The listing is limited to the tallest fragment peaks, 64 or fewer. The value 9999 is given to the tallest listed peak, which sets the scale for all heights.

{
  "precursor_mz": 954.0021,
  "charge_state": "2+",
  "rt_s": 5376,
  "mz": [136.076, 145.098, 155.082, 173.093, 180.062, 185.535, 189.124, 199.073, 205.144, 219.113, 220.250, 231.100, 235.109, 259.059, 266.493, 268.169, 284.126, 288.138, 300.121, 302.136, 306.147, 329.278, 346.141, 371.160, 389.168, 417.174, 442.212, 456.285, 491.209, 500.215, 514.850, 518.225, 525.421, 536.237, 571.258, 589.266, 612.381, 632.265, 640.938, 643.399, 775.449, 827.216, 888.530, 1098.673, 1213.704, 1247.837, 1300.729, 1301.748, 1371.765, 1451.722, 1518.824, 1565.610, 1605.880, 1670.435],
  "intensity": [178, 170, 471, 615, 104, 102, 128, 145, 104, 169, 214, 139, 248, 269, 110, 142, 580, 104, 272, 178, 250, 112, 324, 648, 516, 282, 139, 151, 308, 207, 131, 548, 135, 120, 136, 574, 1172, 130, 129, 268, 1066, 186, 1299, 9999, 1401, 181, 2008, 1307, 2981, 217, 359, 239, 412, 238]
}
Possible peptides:
- ATESFASDPILYRPVAVA (confident)
Mods: none
Elemental formula: C87H135N21O27
Error: +3.2 ppm
Explained intensity: 84%
Cleavages seen: 12 of 17
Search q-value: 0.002
From protein: Pyruvate kinase PKM (PKM, P14618)
Neutral mass: 1905.990 Da
Explained peaks:
136.08 → immonium Y
145.10 → a2
155.08 → b2-H2O
173.09 → b2
189.12 → y2
219.11 → int. FA
231.10 → int. TE
235.11 → int. SF
268.17 → int. PVA
284.13 → b3-H2O
288.14 → int. SFA-H2O
300.12 → int. SDP
302.14 → b3
306.15 → int. SFA
371.16 → b4-H2O
389.17 → b4
456.29 → y5
518.23 → b5-H2O
536.24 → b5
589.27 → b6-H2O
612.38 → y6
643.40 → int. PILYR
775.45 → y7
888.53 → y8
1098.67 → y10
1213.70 → y11
1300.73 → y12
1371.77 → y13
1451.72 → b13
1518.82 → y14
1605.88 → y15

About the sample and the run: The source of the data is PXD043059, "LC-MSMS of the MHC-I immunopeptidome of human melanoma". The specimen is from Homo sapiens. Conditions of this sample: extract: MHC class I immunoprecipitated peptides. Note that the peptides were measured with no protease digestion. Instrument of acquisition: orbitrap.